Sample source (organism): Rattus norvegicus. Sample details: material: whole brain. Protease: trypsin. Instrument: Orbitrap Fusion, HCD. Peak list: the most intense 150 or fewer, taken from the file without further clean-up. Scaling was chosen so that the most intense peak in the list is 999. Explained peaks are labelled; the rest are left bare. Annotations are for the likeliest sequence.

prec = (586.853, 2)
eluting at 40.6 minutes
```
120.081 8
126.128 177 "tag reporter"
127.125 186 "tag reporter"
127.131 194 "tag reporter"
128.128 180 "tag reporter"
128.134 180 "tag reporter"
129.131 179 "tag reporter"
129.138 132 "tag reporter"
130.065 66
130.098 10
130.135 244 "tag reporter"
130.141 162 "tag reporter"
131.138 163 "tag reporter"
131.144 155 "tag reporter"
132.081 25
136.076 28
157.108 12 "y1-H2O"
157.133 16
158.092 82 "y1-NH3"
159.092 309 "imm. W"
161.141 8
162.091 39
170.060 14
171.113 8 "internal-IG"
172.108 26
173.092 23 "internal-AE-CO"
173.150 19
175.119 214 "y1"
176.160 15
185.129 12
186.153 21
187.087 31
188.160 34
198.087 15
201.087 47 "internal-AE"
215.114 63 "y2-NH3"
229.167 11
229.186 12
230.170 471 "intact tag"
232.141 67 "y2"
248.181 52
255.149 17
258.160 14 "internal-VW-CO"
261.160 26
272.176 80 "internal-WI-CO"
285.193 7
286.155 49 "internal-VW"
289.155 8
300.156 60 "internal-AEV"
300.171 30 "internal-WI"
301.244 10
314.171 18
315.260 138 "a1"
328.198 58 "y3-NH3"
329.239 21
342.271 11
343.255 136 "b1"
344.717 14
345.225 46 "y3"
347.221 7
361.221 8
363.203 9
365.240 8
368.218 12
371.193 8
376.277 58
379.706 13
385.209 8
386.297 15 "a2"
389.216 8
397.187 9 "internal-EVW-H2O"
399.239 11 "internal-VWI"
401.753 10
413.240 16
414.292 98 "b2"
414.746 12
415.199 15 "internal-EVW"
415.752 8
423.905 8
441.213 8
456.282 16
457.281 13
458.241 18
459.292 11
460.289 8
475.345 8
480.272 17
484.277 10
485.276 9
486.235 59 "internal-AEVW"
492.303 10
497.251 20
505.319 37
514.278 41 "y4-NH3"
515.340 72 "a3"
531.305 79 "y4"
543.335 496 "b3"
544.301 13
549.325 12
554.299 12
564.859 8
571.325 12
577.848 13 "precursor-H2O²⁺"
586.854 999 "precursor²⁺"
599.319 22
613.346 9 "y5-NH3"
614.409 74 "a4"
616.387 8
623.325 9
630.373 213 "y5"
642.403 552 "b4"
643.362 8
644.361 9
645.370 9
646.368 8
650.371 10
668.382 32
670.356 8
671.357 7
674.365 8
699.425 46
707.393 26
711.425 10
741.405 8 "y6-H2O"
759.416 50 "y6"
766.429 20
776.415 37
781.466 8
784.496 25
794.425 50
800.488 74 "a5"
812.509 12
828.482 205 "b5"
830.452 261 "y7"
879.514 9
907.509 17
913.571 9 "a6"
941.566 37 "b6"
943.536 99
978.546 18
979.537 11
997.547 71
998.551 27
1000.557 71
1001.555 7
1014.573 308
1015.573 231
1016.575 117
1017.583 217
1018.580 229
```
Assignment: (+229.16)-IAEVWIGR, probability 0.99
Chemical formula: C52[13C]4H90N13[15N]O13
Intensity explained: 72%